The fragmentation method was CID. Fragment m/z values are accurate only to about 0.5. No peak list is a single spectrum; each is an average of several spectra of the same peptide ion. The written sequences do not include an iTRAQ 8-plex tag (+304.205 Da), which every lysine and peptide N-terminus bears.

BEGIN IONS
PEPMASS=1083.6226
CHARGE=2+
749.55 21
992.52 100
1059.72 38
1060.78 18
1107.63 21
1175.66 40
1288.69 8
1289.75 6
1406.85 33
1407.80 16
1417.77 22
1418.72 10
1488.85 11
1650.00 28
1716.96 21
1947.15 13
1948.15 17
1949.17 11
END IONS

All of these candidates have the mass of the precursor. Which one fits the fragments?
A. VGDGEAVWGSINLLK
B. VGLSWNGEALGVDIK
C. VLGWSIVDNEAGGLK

Select C (VLGWSIVDNEAGGLK).

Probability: 0.99
Explained peaks: 749.55 [y(5)]; 992.52 [y(7)]; 1107.63 [y(8)]; 1406.85 [y(11)]; 1650.00 [y(13)]; 1059.72 [b(7)]; 1288.69 [b(9)]; 1417.77 [b(10)]; 1488.85 [b(11)]; 1060.78 [b(7) M+1]; 1289.75 [b(9) M+1]; 1407.80 [y(11) M+1]; 1418.72 [b(10) M+1]